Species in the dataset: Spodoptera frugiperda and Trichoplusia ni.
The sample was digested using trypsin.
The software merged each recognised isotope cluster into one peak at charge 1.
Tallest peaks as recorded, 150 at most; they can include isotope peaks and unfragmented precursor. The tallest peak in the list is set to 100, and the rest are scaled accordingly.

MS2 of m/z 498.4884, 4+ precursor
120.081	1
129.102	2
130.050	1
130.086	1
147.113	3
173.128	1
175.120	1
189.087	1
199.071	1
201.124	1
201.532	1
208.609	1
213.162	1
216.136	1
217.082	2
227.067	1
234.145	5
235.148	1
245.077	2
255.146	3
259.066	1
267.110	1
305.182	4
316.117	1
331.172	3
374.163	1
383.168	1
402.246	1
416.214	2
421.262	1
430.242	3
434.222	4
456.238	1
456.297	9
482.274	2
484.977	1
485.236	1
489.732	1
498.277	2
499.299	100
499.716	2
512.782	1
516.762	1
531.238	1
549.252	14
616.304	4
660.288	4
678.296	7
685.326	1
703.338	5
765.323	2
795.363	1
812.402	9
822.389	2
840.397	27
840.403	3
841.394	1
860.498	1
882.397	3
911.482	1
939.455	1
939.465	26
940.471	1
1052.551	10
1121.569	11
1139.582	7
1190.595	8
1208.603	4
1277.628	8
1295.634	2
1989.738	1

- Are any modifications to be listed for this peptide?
  No modifications to list.

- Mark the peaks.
  147.113 y1 +K
234.145 y2 +S
305.182 y3 +A
434.222 y4 +E
549.252 y5 +D
678.296 y6 +E
765.323 y7 +S
383.168 y7^2
331.172 b3 +RSS
430.242 b4 +V
616.304 b6 +AD
703.338 b7 +S
840.397 b8 +H
939.465 b9 +V
1052.551 b10 +I
1139.582 b11 +S
129.102 y1-18
130.086 y1-17
216.136 y2-18
416.214 y4-18
208.609 y4-18^2
531.238 y5-18
660.288 y6-18
374.163 y7-18^2
685.326 b7-18
822.389 b8-18
1121.569 b11-18
1208.603 b12-18
1295.634 b13-18
402.246 a4
812.402 a8
173.128 IS-28 internal
189.087 SE-28 internal
199.071 SE-18 internal
201.124 IS internal
213.162 VI internal
217.082 SE internal
227.067 ED-18 internal
245.077 ED internal
316.117 DEA internal
235.148 y2 isotope
841.394 b8 isotope
940.471 b9 isotope

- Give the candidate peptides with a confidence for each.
  RSSVADSHVISSSEDEASK, probability 99%